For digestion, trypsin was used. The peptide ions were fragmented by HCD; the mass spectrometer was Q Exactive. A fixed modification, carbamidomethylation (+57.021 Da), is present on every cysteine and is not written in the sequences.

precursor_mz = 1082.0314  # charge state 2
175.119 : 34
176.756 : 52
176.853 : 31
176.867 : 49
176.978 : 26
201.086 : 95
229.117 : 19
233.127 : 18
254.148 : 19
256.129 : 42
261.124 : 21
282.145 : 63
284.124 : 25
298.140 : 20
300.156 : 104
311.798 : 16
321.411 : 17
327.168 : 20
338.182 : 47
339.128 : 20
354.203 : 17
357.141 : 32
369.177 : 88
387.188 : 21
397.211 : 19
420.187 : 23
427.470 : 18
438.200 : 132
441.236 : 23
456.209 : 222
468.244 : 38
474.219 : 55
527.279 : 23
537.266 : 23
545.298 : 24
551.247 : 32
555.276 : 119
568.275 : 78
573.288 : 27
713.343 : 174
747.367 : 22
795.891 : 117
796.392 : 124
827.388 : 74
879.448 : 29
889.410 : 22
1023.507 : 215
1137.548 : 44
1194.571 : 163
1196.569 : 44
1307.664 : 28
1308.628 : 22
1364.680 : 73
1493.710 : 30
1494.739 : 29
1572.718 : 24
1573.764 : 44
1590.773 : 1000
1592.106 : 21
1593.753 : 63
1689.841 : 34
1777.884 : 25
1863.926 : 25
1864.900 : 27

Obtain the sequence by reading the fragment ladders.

Precursor m/z = 1082.0314, charge = 2+, neutral mass = 2162.048 Da.

From the C-terminus, the y series, with water plus one proton (19.018) as its origin:
y1 175.119: +156.101 = R
y2 338.182: +163.063 = Y
y ion 713.343: +375.161 = a gap, left open
y ion 827.388: +114.045 = N
y ion 1023.507: +196.119 = a gap that fits P + V (order open)
y ion 1137.548: +114.041 = N
y ion 1194.571: +57.023 = G
y ion 1307.664: +113.093 = L/I
y ion 1364.680: +57.016 = G
y ion 1493.710: +129.030 = E
y ion 1590.773: +97.063 = P
y ion 1689.841: +99.068 = V
From the final y ion to the whole peptide (MH+): 473.21 = a gap, left open

Beginning at a proton (1.007), read the b ions from the N-terminus:
b2 201.086: +200.079 = a gap that fits A + E (order open)
b3 300.156: +99.070 = V
b4 387.188: +87.032 = S
b5 474.219: +87.031 = S
b6 573.288: +99.069 = V

Sequence with mass gaps: [200.079 Da]VSSVPEGLGN[196.119 Da]N[375.161 Da]YR. Each L may be isoleucine.

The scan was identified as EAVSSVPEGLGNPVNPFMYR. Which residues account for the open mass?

200.079 Da is EA, whose residues add up to 200.080.
196.119 Da is PV, whose residues add up to 196.121.
375.161 Da is PFM, whose residues add up to 375.162.
The whole peptide comes to 2162.047 Da, against 2162.048 measured.

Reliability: 99%
Assignments: y1 at 175.119, y2 at 338.182, y5 at 713.343, y6 at 827.388, y8 at 1023.507, y9 at 1137.548, y10 at 1194.571, y11 at 1307.664, y12 at 1364.680, y13 at 1493.710, y13^2 at 747.367, y14 at 1590.773, y14^2 at 795.891, y15 at 1689.841, b2 at 201.086, b3 at 300.156, b4 at 387.188, b5 at 474.219, b6 at 573.288, b3-18 at 282.145, b4-18 at 369.177, b5-18 at 456.209, b6-18 at 555.276, int. PEG at 284.124, int. PEGL at 397.211, int. PEGLGN at 568.275, y14^2 13C at 796.392